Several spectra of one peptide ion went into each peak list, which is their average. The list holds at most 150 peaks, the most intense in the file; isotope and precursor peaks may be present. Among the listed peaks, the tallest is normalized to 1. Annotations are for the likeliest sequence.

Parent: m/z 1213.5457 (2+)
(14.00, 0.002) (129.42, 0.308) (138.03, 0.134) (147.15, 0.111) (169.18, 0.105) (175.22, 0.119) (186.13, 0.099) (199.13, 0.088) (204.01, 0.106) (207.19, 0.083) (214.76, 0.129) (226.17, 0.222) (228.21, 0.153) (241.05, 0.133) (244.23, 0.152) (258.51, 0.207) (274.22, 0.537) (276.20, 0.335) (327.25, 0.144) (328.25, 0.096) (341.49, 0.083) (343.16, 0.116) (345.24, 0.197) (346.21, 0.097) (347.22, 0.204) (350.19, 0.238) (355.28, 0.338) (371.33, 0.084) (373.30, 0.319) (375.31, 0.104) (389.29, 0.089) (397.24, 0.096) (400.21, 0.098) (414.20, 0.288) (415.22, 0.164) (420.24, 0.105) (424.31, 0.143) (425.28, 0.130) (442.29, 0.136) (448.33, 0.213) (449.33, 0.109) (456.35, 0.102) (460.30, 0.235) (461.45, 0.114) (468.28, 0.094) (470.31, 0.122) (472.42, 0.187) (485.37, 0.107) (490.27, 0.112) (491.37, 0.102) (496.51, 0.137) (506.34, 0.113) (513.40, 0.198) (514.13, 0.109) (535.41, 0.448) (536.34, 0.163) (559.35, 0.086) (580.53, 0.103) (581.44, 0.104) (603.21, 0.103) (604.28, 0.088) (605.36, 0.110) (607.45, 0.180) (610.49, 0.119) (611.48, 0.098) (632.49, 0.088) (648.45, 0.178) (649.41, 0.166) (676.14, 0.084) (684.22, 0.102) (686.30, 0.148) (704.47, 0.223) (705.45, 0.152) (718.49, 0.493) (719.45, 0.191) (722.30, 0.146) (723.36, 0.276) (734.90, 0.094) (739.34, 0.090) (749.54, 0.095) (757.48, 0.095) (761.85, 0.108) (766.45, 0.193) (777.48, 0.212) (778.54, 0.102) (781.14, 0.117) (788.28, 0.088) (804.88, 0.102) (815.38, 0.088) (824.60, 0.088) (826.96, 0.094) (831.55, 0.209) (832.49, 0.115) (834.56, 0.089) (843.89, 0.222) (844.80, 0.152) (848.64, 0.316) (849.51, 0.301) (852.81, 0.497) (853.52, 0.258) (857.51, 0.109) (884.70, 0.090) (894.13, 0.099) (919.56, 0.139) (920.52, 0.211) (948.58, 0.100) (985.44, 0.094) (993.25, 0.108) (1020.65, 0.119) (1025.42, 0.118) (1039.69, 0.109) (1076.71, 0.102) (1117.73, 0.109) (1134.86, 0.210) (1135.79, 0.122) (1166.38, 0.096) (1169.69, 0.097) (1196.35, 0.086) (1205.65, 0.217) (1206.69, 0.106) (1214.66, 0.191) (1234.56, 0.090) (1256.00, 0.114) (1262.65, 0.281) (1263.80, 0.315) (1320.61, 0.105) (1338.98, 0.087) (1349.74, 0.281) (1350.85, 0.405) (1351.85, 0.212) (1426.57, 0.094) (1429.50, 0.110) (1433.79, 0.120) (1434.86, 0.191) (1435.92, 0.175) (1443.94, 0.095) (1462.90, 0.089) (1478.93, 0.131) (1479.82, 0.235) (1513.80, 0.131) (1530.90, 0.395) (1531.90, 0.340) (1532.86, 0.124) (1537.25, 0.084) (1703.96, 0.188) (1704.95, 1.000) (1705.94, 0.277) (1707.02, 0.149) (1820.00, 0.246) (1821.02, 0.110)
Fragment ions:
y17: 1704.95
b3: 274.22
y17++: 852.81
y5: 535.41
y14: 1350.85
b4-H2O: 355.28
y2: 276.20
b4: 373.30
y8: 848.64
y13: 1263.80
y17 isotope: 1705.94
y18: 1820.00
b5: 460.30
y15: 1479.82
b7-H2O: 704.47
y4: 448.33
y7: 777.48
y14 isotope: 1351.85
y8-NH3: 831.55
y3: 347.22
a4: 345.24
b6: 607.45
y6: 648.45
y5 isotope: 536.34
b7: 722.30
y9: 919.56
b5-H2O: 442.29
y10: 1020.65
y8-NH3 isotope: 832.49
y1: 147.15
y18 isotope: 1821.02
y12: 1206.69
y7 isotope: 778.54
b10: 1076.71
b2-H2O: 199.13
y13++: 632.49
y14++: 676.14
Plausible peptides:
#1 SEGVSFDPQESGAN[+0.9840]TAAELSTAEK	65%
#2 SEGVSFDPQ[+0.9840]ESGANTAAELSTAEK	30%
Localization is not certain.

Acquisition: The sample was prepared from Zea mays. Fragmentation type: HCD. Fragment tolerance: 0.5 m/z.